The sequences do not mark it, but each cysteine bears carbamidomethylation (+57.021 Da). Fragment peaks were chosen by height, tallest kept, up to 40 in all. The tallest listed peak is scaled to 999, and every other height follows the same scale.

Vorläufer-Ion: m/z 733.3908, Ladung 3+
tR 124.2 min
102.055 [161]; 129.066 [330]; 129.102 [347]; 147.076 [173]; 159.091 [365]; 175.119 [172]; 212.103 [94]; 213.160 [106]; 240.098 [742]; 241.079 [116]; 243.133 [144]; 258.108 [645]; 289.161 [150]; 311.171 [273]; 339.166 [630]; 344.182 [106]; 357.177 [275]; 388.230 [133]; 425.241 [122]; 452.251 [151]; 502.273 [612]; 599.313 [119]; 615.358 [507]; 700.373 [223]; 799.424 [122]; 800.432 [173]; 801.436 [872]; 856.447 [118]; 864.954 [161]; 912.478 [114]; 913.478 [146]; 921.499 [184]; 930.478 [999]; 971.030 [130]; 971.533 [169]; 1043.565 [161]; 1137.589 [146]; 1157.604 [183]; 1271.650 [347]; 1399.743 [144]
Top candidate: EQVLETVKNNIEWLNVNR
Confidence: 99%
Other contenders: none in contention
Calculated monoisotopic mass: 2197.1491 Da
Precursor mass error: +0.7 ppm
Bond coverage: 15 of 17
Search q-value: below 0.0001
Protein's organism: Mus musculus
Neutral mass: 2197.151 Da
Order not fixed by the main ion series: E1-Q2, T6-V7
Fragment ions: 102.055 = a1, 159.091 = imm W, 175.119 = y1, 213.160 = int(VL), 240.098 = b2-H2O, 241.079 = b2-NH3, 243.133 = int(LE), 258.108 = b2, 289.161 = y2, 339.166 = b3-H2O, 344.182 = int(LET), 357.177 = b3, 388.230 = y3, 452.251 = b4-H2O, 502.273 = y4, 615.358 = y5, 700.373 = y11^2+, 799.424 = b7, 800.432 = y13^2+, 801.436 = y6, 856.447 = y14-NH3^2+, 864.954 = y14^2+, 921.499 = y15^2+, 930.478 = y7, 971.030 = y16^2+, 971.533 = y16^2+ isotope, 1043.565 = y8, 1137.589 = b10-H2O, 1157.604 = y9, 1271.650 = y10, 1399.743 = y11

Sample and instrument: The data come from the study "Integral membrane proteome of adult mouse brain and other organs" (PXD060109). The sample is from Mus musculus. The sample: genotype: wild type; material: intestine; extract: integral membrane fraction (carbonate-extracted); time: adult. The protease here was trypsin.